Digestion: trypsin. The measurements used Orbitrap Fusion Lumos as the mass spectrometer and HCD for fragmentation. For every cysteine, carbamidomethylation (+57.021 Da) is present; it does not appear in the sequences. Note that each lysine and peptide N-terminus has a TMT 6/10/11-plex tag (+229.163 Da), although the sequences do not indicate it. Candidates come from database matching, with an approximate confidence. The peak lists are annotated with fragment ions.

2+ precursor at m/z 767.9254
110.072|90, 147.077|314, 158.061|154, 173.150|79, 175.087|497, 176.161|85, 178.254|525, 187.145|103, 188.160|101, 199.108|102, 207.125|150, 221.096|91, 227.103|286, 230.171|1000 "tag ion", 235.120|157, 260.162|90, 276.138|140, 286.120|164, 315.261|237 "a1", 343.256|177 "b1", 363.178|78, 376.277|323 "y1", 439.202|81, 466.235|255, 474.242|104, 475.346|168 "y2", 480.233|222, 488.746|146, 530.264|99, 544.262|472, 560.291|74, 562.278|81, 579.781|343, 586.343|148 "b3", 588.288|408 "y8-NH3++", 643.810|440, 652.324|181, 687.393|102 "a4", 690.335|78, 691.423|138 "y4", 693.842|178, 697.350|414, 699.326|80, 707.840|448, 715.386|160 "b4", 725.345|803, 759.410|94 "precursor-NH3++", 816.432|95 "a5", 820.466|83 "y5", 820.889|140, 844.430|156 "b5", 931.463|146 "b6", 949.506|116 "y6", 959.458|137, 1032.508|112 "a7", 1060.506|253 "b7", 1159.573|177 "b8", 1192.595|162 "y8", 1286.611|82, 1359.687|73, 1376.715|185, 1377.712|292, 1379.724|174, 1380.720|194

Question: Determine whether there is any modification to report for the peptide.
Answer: No, there is none to report.

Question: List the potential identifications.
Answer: INEEESEVK
Est. probability: 99%
Close rivals: n/a